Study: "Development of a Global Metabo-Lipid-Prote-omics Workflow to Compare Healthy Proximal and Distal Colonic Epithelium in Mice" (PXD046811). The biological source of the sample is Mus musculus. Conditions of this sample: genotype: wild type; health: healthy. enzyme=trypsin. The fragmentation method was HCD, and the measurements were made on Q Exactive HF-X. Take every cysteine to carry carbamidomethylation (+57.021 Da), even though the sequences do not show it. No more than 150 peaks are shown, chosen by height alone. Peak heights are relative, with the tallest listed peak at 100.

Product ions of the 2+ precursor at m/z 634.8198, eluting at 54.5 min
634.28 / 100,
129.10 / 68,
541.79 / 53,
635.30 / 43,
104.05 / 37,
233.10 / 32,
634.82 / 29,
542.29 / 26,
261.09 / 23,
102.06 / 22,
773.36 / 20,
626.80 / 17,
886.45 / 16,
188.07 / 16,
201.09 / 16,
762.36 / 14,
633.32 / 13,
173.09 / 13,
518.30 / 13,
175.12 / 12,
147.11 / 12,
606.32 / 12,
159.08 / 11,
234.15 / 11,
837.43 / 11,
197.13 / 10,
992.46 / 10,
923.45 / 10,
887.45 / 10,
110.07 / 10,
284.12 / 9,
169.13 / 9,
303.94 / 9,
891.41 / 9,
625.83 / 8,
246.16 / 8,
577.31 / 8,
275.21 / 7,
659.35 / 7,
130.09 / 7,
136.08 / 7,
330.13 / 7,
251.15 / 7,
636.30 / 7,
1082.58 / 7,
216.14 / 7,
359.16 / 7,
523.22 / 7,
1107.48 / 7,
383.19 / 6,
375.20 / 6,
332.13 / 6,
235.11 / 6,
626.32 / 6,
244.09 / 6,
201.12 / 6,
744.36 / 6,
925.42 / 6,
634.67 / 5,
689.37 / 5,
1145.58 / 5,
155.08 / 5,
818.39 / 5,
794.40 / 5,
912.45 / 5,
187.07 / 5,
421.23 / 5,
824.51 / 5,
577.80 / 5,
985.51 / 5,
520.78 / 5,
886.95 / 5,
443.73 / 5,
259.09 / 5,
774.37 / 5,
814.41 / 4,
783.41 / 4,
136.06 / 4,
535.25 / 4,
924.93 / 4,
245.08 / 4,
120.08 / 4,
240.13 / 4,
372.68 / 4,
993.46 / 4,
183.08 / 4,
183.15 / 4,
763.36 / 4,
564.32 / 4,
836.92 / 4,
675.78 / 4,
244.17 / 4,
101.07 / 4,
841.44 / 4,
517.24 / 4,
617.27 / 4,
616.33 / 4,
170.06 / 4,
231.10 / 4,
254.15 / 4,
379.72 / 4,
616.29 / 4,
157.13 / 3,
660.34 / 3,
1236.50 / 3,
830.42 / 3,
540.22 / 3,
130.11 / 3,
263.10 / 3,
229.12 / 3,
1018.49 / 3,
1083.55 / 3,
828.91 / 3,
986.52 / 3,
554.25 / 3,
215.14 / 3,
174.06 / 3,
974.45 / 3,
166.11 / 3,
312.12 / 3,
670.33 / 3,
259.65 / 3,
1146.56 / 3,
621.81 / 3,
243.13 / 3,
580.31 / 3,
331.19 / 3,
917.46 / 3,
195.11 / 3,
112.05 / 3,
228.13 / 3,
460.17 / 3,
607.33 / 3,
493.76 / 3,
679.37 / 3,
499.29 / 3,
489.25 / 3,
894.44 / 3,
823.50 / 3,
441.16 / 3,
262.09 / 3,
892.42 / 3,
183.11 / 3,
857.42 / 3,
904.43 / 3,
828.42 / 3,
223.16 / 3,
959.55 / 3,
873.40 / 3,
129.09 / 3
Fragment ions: [(147.11, "y1"), (234.15, "y2"), (523.22, "y4"), (773.36, "y6"), (886.45, "y7"), (443.73, "y7++"), (985.51, "y8"), (541.79, "y9++"), (577.31, "y10++"), (187.07, "b2"), (284.12, "b3"), (383.19, "b4"), (129.10, "y1-H2O"), (130.09, "y1-NH3"), (216.14, "y2-H2O"), (159.08, "a2"), (634.82, "p++"), (540.22, "HICE internal"), (102.06, "immonium E"), (110.07, "immonium H"), (130.11, "y1-H2O isotope"), (542.29, "y9++ isotope"), (577.80, "y10++ isotope"), (774.37, "y6 isotope"), (887.45, "y7 isotope")]
Plausible peptides:
  DAPVLHICESK	almost certain, 99%
PTMs: only the fixed ones | Formula: C54H89N15O18S | Monoisotopic mass: 1267.6231 Da | Share of listed intensity explained: 30% | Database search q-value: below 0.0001 | Taxon: Mus musculus | Measured neutral mass: 1267.625 Da
Likely also present: MEAEEVKEQINEDTEEDGGEKK/4 at m/z 635.03, with b2 261.09, y2 275.21, b3 332.13, y5 518.30, y6 633.32, y7 762.36, y8 891.41, y9 992.46, y10 1107.48